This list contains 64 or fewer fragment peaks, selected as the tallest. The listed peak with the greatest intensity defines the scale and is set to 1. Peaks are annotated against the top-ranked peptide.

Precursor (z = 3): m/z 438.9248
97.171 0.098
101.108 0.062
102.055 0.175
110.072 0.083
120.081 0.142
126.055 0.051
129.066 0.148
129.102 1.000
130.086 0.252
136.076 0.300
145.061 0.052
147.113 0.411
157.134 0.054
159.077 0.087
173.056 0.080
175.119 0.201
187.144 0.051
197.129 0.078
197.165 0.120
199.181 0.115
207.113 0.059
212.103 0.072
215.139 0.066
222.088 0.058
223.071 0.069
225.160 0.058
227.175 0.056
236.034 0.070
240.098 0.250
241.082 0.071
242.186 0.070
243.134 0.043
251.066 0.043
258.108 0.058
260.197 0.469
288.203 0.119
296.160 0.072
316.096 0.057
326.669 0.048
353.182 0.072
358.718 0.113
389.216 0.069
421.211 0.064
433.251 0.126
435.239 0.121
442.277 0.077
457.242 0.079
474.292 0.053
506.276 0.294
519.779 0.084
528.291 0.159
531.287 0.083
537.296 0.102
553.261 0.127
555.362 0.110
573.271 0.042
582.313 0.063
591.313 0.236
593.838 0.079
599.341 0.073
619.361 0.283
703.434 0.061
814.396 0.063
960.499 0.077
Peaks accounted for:
101.108  a1
102.055  Imm-E
129.102  y1-H2O
130.086  y1-NH3
147.113  y1
225.160  b2-NH3
242.186  b2
260.197  y2
358.718  y6++
433.251  prec-NH3+++
457.242  internal DNKV
474.292  y4
519.779  b9-NH3++
528.291  b9++
537.296  y9++
582.313  b5-NH3
593.838  y10++
599.341  b5
960.499  y8
What it could be:
#1 KIIEDNKVN[Deamidated]IK [high]
PTMs: deamidation on N9
Formula: C58H103N15O19
Calculated monoisotopic mass: 1313.7555 Da
Explained intensity: 43%
Bond coverage: 7 of 10
Taxon: Drosophila melanogaster
Measured neutral mass: 1313.753 Da
Residues whose order the peaks leave open: E4-D5, N6-K7, V8-N9

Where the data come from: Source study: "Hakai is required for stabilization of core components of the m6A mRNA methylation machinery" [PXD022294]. Sample source (organism): Drosophila melanogaster. The sample: strain: S2R+; material: cells; genotype: control knockdown (lacZ dsRNA). Cleaved with trypsin. Tandem mass spectra were obtained on Q Exactive Plus by means of HCD fragmentation.